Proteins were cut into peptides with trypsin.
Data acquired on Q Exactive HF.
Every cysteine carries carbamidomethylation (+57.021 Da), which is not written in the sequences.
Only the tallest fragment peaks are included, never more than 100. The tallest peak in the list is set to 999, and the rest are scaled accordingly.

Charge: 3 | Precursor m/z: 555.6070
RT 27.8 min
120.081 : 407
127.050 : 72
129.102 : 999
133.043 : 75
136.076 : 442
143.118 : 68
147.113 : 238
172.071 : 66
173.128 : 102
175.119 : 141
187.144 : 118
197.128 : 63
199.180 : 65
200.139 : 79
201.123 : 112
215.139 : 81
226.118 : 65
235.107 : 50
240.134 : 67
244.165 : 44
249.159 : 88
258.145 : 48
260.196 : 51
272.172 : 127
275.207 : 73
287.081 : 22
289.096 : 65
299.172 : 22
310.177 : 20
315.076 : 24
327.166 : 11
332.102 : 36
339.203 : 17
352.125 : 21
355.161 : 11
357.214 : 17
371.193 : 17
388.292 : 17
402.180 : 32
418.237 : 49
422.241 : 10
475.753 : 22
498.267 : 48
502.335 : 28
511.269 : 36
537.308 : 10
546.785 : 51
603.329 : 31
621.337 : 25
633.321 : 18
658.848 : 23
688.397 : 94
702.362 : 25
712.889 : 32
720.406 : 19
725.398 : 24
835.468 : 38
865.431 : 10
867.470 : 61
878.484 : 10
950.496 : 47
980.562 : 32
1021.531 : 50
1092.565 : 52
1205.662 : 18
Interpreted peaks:
mz,ion
147.113,y_1
275.207,y_2
388.292,y_3
502.335,y_4
688.397,y_6
835.468,y_7
418.237,y_7^2+
950.496,y_8
475.753,y_8^2+
1021.531,y_9
511.269,y_9^2+
1092.565,y_10
546.785,y_10^2+
1205.662,y_11
603.329,y_11^2+
172.071,b_2
332.102,b_3
129.102,y_1-18
658.848,y_12-17^2+
315.076,b_3-17
371.193,internal IAAD
402.180,internal CQI
120.081,imm(F)
133.043,imm(C(cam))
Peptide: GNCQIAADFGENIKK (prob. 99%)
Mods: only the fixed ones
Chemical formula: C70H113N21O24S
Monoisotopic mass: 1663.7988 Da
Error: +0.2 ppm
Matched intensity: 51%
Precursor neutral mass: 1663.799 Da